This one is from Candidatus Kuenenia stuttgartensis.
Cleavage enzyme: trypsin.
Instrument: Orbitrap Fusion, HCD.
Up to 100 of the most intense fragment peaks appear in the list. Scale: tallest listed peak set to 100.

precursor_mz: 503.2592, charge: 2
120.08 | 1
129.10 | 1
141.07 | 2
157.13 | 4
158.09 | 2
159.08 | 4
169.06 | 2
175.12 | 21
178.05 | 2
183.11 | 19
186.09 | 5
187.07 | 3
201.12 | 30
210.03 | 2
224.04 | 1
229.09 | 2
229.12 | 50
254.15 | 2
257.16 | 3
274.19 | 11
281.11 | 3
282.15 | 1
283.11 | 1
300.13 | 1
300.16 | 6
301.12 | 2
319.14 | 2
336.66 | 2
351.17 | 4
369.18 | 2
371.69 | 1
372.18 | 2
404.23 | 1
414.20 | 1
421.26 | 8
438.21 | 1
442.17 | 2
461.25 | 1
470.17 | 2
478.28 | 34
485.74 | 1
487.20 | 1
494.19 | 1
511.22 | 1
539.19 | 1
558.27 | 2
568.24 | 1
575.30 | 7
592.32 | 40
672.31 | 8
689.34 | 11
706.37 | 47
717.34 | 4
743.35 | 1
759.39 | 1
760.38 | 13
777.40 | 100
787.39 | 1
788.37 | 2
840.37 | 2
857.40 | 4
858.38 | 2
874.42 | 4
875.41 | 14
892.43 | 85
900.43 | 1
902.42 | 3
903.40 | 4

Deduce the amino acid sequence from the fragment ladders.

The precursor is at m/z 503.2592, its charge is 2+, and its neutral mass is 1004.504 Da.

y series, C-terminal residue first, counted from water plus a proton (19.018):
y1 175.12: +156.10 = R
y2 274.19: +99.07 = V
y3 421.26: +147.07 = F
y4 478.28: +57.02 = G
y5 592.32: +114.04 = N
y6 706.37: +114.05 = N
y7 777.40: +71.03 = A
y8 892.43: +115.03 = D
Gap from the last y ion to MH+: 113.08 = L/I

We read the b series from the N-terminus, starting from a proton (1.007):
b2 229.12: +228.11 = a gap that may be D + L/I, or E + V, or M + P (this step gives no order)
b3 300.16: +71.04 = A
b4 414.20: +114.04 = N

matched_peptide = LDANNGFVR; calculated_mass = 1004.504 Da. The mass differences alone cannot distinguish L from I.

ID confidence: confident
Ions assigned: y1 = 175.12, y2 = 274.19, y3 = 421.26, y4 = 478.28, y5 = 592.32, y6 = 706.37, y7 = 777.40, y8 = 892.43, b2 = 229.12, b3 = 300.16, b4 = 414.20, y1-NH3 = 158.09, y2-NH3 = 257.16, y3-NH3 = 404.23, y4-NH3 = 461.25, y5-NH3 = 575.30, y6-NH3 = 689.34, y7-NH3 = 760.38, y8-H2O = 874.42, y8-NH3 = 875.41, y8-NH3 2+ = 438.21, b3-H2O = 282.15, b5-NH3 = 511.22, b6-NH3 = 568.24, a2 = 201.12, int(DA-CO) = 159.08, int(AN) = 186.09, int(DA) = 187.07, int(NN) = 229.09, int(ANN) = 300.13, int(DAN) = 301.12, int(NGF) = 319.14, imm F = 120.08